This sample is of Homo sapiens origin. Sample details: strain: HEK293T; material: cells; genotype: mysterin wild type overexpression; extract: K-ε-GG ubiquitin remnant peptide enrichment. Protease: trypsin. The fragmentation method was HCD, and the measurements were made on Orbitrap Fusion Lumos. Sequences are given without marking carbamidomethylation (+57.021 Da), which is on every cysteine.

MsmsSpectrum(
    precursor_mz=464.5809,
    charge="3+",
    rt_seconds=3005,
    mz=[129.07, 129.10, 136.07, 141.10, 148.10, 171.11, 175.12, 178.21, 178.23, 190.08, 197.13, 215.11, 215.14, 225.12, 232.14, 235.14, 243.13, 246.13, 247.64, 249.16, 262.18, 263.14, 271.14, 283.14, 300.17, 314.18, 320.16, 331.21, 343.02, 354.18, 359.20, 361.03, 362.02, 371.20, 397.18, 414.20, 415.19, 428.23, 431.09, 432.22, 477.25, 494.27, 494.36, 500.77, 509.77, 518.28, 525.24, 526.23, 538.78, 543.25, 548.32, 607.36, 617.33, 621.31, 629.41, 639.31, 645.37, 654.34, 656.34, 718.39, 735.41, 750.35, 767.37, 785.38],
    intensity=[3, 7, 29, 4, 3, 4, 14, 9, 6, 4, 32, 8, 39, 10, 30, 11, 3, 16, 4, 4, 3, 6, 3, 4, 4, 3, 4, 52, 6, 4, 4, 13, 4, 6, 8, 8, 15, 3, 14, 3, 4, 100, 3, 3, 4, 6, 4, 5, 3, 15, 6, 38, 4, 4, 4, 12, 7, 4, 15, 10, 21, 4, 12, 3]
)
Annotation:
y1 175.12
y4 494.27
y4++ 247.64
y5 607.36
y7 735.41
b2 171.11
b7 785.38
y4-NH3 477.25
y7-NH3 718.39
y7-H2O++ 359.20
b5-H2O 639.31
b5-H2O++ 320.16
b7-H2O 767.37
int GDK(gg) 415.19
Likeliest peptide: IGDK(gg)EGALTAFR - 0.90
Modified residues: a diglycine remnant of ubiquitin on K4
Calculated monoisotopic mass: 1390.7205 Da
Intensity explained: 35%
Bonds covered: 5 of 11
From protein: 26S proteasome non-ATPase regulatory subunit 6 (PSMD6, Q15008)